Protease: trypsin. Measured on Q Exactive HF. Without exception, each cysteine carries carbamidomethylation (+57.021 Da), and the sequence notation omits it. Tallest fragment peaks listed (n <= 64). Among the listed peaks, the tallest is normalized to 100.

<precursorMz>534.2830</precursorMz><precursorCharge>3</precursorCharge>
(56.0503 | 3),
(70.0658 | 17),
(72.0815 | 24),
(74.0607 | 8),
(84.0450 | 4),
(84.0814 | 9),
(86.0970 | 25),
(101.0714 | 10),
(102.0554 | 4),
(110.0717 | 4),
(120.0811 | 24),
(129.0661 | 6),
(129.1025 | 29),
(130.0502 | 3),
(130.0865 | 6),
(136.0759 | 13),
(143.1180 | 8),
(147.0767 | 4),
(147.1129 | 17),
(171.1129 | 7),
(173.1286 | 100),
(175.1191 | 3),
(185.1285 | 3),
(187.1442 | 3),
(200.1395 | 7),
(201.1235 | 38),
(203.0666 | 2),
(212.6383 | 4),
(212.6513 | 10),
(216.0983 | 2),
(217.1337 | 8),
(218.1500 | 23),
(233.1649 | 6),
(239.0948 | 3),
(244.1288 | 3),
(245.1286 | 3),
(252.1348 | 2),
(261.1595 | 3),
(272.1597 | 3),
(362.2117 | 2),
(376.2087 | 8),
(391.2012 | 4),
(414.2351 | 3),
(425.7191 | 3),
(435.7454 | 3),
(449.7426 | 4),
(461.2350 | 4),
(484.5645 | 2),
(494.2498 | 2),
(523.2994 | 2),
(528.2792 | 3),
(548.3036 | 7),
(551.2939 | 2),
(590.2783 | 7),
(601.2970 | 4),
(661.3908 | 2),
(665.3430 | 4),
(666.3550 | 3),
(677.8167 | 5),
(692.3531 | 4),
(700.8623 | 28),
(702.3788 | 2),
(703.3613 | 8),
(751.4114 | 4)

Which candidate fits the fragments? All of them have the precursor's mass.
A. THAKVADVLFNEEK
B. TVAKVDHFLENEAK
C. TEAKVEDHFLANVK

B, peptide TVAKVDHFLENEAK. Matched b and y ions stand at 2 for A, 17 for B and 2 for C.

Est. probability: 99%
Ion assignments: 173.1286 -> a(2), 201.1235 -> b(2), 129.1025 -> y(1)-H2O, 700.8623 -> y(12)++, 86.0970 -> immonium L/I, 120.0811 -> immonium F, 72.0815 -> immonium V, 218.1500 -> y(2), 147.1129 -> y(1), 84.0814 -> immonium K-NH3, 143.1180 -> internal VA-CO, 74.0607 -> y(1)++, 703.3613 -> y(6), 376.2087 -> b(7)++, 200.1395 -> y(2)-H2O, 590.2783 -> y(5), 171.1129 -> internal VA, 130.0865 -> y(1)-NH3, 233.1649 -> internal FL-CO, 692.3531 -> b(12)++, 102.0554 -> immonium E, 84.0450 -> immonium E-H2O, 461.2350 -> y(4), 601.2970 -> y(10)++, 665.3430 -> y(11)++, 110.0717 -> immonium H, 449.7426 -> b(8)++, 751.4114 -> b(7), 528.2792 -> prec-H2O+++, 272.1597 -> b(3), 261.1595 -> internal FL, 414.2351 -> internal AKVD, 425.7191 -> y(7)++, 494.2498 -> y(8)++